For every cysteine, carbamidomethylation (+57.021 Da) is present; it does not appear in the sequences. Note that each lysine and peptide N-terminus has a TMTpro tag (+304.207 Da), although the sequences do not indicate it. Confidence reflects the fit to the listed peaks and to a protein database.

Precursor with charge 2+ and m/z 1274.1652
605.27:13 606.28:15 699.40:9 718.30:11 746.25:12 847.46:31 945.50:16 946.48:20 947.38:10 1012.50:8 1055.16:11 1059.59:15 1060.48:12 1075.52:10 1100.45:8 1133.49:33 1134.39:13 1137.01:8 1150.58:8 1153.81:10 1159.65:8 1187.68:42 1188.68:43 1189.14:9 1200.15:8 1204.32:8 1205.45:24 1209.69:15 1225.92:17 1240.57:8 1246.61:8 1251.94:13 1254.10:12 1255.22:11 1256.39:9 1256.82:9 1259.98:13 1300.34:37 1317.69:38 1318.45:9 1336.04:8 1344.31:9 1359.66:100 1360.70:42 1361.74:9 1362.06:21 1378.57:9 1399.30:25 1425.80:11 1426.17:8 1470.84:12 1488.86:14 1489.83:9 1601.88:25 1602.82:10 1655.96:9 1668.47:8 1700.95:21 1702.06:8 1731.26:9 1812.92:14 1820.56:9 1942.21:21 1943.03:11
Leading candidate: NADLQ(+0.98)VLEPEPELVYEDLR
Match confidence: likely, 80%
Alternatives: N(+0.98)ADLQVLEPEPELVYEDLR (unlikely, 5%)
These differ only in where the modification sits.
Source protein: Polymeric immunoglobulin receptor (PIGR, F6WY82)
Measured neutral mass: 2546.316 Da
Assigned peaks under the best match: b3 605.27; b4 718.30; b5 847.46; b6 946.48; b6 13C 947.38; b7 1059.59; b7 13C 1060.48; y9 1133.49; y9 13C 1134.39; b8 1188.68; y11 1359.66; y11 13C 1360.70; y12 1488.86; y12 13C 1489.83; y13 1601.88; y13 13C 1602.82; y14 1700.95; y14 13C 1702.06; y15-17 1812.92; y16 1943.03

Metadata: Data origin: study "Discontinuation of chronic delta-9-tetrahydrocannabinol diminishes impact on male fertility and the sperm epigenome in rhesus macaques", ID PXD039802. Sample from Macaca mulatta. Conditions of this sample: run type: fraction series; material: seminal fluid; mixed conditions: pre-THC, moderate THC, heavy THC and post-discontinuation samples plus pooled reference. Cleaved with trypsin. Instrument: Orbitrap Fusion. MS2 resolution: low (0.5 m/z tolerance).